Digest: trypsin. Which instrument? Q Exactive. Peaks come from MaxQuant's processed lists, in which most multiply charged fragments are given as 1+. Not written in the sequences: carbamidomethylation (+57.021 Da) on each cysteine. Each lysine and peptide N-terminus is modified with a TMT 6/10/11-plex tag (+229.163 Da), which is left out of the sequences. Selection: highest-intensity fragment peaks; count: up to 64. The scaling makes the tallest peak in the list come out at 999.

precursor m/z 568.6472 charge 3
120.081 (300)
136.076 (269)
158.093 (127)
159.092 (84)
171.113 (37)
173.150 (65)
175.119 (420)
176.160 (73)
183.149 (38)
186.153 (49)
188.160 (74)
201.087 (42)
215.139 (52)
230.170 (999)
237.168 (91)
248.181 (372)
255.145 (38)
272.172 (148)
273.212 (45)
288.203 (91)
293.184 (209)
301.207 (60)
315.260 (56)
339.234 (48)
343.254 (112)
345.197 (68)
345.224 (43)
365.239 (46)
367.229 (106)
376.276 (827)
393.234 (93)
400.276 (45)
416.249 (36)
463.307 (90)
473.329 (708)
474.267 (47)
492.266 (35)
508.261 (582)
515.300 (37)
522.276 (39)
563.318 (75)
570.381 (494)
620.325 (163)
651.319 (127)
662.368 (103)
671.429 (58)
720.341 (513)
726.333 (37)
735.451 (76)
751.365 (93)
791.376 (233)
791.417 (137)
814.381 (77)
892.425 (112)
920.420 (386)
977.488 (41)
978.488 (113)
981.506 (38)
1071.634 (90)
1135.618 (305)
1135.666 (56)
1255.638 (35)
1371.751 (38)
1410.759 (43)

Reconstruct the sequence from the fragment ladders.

A precursor at m/z 568.6472 with charge 3+ means a neutral mass of 1702.920 Da.

y series, C-terminal end first, starting from the mass of water plus a proton (19.018):
y1 376.276: +357.258 = K(+229.16)
y2 473.329: +97.053 = P
y3 570.381: +97.052 = P
y4 671.429: +101.048 = T
MH+ exceeds the last y ion by 1032.50, corresponding to an unread stretch

b series from the N-terminal end, starting value H+ (1.007):
b1 393.234: +392.227 = Y with the terminal +229.16
b2 508.261: +115.027 = D
b4 720.341: +212.080 = a gap, perhaps D + P
b5 791.376: +71.035 = A
b6 920.420: +129.044 = E

Given the precursor mass, the b ion at 920.420 and the y ion at 671.429 break bonds that are 113.09 apart: L/I

The steps fix YD(212.080 Da)AELTPPK, where a mass stands for residues that they leave open. L = Leu or Ile.

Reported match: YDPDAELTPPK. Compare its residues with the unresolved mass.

PD accounts for the 212.080 gap (calc. 212.080).
The peptide's calculated mass is 1702.918 Da.

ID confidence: very high
Peak annotations: 136.076 is immonium Y | 201.087 is int AE | 215.139 is int LT | 230.170 is cleaved tag | 237.168 is y2++ | 365.239 is a1+ | 376.276 is y1+ | 393.234 is b1+ | 473.329 is y2+ | 508.261 is b2+ | 570.381 is y3+ | 671.429 is y4+ | 720.341 is b4+ | 791.376 is b5+ | 892.425 is a6+ | 920.420 is b6+